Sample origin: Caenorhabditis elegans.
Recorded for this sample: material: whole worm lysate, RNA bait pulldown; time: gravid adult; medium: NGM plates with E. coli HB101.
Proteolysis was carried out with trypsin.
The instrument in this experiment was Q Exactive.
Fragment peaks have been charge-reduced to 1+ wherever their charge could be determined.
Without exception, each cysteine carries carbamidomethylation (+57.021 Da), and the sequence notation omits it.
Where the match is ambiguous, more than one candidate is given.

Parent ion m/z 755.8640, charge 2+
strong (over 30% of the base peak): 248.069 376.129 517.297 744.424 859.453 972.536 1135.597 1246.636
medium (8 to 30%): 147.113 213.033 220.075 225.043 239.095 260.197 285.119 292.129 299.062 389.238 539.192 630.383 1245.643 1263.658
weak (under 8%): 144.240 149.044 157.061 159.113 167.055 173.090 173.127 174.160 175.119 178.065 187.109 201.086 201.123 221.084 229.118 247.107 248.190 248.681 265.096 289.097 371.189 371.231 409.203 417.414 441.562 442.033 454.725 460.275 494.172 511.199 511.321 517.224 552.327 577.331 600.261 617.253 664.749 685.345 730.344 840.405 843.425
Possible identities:
  SCQYLDNIGAELK: 99%
Error: +0.1 ppm; Share of listed intensity explained: 77%; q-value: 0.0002; Protein: Uncharacterized protein ZK1098.2 (ZK1098.2, P34601); Position in protein: 180-192; Precursor neutral mass: 1509.713 Da; Order not shown by the fragments: S1-C2
Marked peaks: 147.113 y1, 201.086 int AE, 201.123 int LD-CO, 220.075 a2, 229.118 int LD, 248.069 b2, 260.197 y2, 289.097 int CQ, 292.129 int QY, 371.231 y3-H2O, 376.129 b3, 389.238 y3, 460.275 y4, 511.199 a4, 517.297 y5, 539.192 b4, 630.383 y6, 744.424 y7, 859.453 y8, 972.536 y9, 1135.597 y10, 1245.643 y11-H2O, 1246.636 y11-NH3, 1263.658 y11